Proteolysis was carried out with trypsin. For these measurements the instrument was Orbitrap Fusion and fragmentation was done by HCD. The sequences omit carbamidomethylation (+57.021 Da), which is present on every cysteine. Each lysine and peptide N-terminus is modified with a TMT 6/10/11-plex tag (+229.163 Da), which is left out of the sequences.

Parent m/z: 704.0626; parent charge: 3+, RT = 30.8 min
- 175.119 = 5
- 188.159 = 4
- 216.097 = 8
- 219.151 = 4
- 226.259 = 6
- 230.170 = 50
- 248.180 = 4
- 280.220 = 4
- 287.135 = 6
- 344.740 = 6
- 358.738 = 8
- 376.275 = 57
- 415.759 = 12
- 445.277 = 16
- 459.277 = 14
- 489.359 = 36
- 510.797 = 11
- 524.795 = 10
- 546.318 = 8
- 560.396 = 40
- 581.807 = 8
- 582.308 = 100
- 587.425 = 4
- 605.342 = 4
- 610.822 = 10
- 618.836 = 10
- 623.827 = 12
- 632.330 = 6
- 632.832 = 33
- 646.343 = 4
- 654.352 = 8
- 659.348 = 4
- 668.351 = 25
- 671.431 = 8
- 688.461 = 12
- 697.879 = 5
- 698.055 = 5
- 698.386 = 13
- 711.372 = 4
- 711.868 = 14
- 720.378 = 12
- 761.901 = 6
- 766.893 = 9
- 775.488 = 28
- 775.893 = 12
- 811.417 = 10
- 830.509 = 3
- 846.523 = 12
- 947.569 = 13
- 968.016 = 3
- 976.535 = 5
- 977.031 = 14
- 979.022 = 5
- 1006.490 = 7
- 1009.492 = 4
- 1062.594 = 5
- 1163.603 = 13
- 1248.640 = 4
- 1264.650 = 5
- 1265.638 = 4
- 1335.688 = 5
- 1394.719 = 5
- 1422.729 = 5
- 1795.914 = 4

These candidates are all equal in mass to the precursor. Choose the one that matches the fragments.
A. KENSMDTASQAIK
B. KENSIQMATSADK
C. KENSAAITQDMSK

Option A. Matched ions (b and y): 25 for A, 7 for B and 7 for C.

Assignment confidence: confident
What each peak is: internal SQ (216.097), whole tag (230.170), internal ASQ (287.135), b2²⁺ (358.738), y1 (376.275), b3²⁺ (415.759), b4²⁺ (459.277), y2 (489.359), b5²⁺ (524.795), y3 (560.396), b6²⁺ (582.308), b1 (587.425), b7-H2O²⁺ (623.827), y10-NH3²⁺ (632.330), b7²⁺ (632.832), b8-H2O²⁺ (659.348), b8²⁺ (668.351), y4-NH3 (671.431), y4 (688.461), parent-H2O³⁺ (698.055), parent-NH3³⁺ (698.386), b9²⁺ (711.868), b10-H2O²⁺ (766.893), y5 (775.488), b10²⁺ (775.893), b11²⁺ (811.417), b3 (830.509), y6 (846.523), y7 (947.569), y8 (1062.594), b6 (1163.603), b7 (1264.650), b8 (1335.688), y11 (1394.719), b9 (1422.729)